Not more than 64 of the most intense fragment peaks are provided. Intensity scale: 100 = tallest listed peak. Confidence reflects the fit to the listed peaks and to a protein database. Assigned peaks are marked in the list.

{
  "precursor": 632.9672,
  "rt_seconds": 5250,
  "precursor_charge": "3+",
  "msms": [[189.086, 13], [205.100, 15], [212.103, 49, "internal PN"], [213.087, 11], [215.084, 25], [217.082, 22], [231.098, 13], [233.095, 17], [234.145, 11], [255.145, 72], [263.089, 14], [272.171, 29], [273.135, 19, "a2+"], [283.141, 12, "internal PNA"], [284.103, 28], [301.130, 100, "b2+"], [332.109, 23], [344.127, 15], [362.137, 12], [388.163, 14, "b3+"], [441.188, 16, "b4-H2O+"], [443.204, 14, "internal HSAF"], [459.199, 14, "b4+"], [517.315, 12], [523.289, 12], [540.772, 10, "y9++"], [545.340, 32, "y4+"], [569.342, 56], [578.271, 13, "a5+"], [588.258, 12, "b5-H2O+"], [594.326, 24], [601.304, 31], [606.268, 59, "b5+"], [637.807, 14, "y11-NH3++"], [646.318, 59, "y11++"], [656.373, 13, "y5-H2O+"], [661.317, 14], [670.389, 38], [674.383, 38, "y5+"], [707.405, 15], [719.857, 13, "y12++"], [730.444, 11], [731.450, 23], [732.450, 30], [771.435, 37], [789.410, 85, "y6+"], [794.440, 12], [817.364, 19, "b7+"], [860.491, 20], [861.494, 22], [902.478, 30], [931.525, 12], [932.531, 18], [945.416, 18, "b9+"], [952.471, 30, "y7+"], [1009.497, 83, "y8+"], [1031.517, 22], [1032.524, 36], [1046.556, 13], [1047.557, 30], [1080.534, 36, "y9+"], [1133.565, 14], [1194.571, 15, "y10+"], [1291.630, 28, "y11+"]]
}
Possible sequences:
1. YHSAFPNAGYDELREK | 99%
Elemental formula: C85H121N23O27; Calculated monoisotopic mass: 1895.8802 Da; Precursor error: -0.2 ppm; Matched intensity: 49%; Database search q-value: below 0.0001; Taxon: Chlorobaculum tepidum; Neutral mass: 1895.880 Da

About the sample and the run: Sample: Chlorobaculum tepidum TLS. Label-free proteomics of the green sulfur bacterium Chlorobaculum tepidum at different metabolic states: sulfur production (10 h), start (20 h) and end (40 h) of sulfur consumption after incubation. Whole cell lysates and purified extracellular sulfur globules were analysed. Sample details: material: whole cell lysate; time: 20 hours post incubation. The sample was digested using trypsin. The spectra were recorded with HCD fragmentation.